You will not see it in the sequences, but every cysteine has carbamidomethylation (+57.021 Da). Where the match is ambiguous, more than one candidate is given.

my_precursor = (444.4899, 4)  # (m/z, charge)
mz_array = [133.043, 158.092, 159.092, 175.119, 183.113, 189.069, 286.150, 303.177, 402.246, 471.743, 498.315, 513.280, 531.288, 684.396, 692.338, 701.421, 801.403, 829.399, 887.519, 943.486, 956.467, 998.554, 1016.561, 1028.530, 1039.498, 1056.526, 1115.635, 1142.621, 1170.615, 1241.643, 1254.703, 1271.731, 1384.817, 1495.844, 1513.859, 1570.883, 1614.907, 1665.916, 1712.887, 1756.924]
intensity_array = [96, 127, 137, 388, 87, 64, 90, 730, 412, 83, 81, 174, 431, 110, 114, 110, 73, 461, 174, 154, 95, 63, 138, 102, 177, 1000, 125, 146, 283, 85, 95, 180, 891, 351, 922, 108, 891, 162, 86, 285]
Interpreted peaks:
mz,ion
133.043,a1
158.092,y1-NH3
159.092,immonium W
175.119,y1
498.315,y4-NH3
684.396,y5-NH3
701.421,y5
887.519,y7
998.554,y8-H2O
1016.561,y8
1115.635,y9
1254.703,y10-NH3
1271.731,y10
1384.817,y11
1495.844,y12-H2O
1513.859,y12
1614.907,y13
Leading candidate: CTELRVESVWALRR, probability 0.99
Molecular formula: C76H127N25O22S
Theoretical neutral mass: 1773.9308 Da
Error: -0.2 ppm
Taxon: Nematostella vectensis
Observed mass: 1773.930 Da
Stretches of unproven order: S8-V9, W10-R13

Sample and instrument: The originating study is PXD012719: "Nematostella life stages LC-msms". The sample is from Nematostella vectensis. Enzymatic digestion was performed using trypsin. Source instrument: Q Exactive. Multiply charged fragments may be listed at their singly charged m/z, since the data were charge-deconvoluted.